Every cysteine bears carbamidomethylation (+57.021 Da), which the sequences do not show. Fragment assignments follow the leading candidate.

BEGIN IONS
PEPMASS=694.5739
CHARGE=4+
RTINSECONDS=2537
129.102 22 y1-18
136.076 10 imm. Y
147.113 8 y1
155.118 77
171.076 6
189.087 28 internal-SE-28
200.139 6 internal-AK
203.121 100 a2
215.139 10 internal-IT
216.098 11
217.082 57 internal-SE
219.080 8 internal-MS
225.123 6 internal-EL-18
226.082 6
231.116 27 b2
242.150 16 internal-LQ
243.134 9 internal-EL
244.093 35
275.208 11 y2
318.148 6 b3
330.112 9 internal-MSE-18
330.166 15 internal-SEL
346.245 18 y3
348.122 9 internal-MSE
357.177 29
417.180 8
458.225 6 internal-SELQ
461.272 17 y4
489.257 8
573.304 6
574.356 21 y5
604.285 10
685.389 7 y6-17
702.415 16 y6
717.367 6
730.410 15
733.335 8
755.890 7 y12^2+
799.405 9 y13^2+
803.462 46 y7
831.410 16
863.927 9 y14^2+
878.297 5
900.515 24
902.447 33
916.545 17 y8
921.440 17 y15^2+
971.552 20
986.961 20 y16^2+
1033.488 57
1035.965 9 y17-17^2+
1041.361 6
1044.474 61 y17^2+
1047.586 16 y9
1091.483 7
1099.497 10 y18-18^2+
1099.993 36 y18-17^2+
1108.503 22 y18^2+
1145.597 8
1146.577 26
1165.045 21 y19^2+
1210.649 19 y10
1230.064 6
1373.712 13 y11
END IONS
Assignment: VMSELQDMDESHYYMITQLDAKK (99%)
Mass error: +2.3 ppm; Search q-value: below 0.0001; Residues the ladder does not order: V1-M2
Apparently also in the isolation window: NEIMANIDQWR, 2+, precursor 695.33. Ions: b2 244.093, b3 357.177, y3 489.257, y4 604.285, y5 717.367, y6 831.410, y7 902.447, y8 1033.488, y9 1146.577

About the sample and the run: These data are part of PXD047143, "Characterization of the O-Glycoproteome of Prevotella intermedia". Material from Prevotella intermedia ATCC 25611 = DSM 20706 was analysed. Conditions of this sample: strain: ATCC 25611. The proteins had been digested by trypsin. Which instrument? Orbitrap Fusion Lumos.